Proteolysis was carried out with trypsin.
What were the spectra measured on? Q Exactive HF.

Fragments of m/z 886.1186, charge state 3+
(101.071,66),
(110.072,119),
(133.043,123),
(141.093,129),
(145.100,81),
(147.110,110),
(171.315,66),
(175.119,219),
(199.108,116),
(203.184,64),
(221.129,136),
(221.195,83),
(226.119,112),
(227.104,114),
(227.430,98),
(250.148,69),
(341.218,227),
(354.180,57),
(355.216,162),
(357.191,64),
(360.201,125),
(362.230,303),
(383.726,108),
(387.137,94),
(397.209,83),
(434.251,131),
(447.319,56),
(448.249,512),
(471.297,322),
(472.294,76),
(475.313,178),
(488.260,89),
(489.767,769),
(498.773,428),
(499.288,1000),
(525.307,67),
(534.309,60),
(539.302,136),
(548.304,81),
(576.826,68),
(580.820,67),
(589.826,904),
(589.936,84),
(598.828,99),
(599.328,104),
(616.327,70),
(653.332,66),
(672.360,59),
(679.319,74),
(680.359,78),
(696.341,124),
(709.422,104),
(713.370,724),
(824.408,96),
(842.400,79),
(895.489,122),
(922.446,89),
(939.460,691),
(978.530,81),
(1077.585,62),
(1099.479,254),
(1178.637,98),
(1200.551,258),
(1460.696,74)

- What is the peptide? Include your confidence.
  (+304.21)-GHPLGETVTFLTC(+57.02)PEPQQGQR
Assignment confidence: confident, 99%
Other possibilities: none

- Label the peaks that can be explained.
    101.071 imm. Q
  110.072 imm. H
  133.043 imm. C(cam)
  175.119 y1
  226.119 internal PQ
  250.148 b2++
  355.216 b4++
  357.191 y6++
  360.201 y3
  362.230 b1
  383.726 b5++
  397.209 internal PLGE
  448.249 b6++
  471.297 a2
  488.260 y4
  489.767 b7-H2O++
  498.773 b7++
  499.288 b2
  539.302 b8-H2O++
  548.304 b8++
  589.826 b9-H2O++
  598.828 b9++
  599.328 b9++ 13C
  616.327 y5
  672.360 b10++
  696.341 y6-NH3
  709.422 b4
  713.370 y6
  824.408 y7-H2O
  842.400 y7
  895.489 b6
  922.446 y8-NH3
  939.460 y8
  978.530 b7-H2O
  1077.585 b8-H2O
  1099.479 y9
  1178.637 b9-H2O
  1200.551 y10
  1460.696 y12

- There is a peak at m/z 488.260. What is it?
  The m/z 488.260 peak is y4, meaning the last 4 residues (QGQR), charge 1+.

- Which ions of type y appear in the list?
  y1, y3, y4, y5, y6, y7, y8, y9, y10 and y12.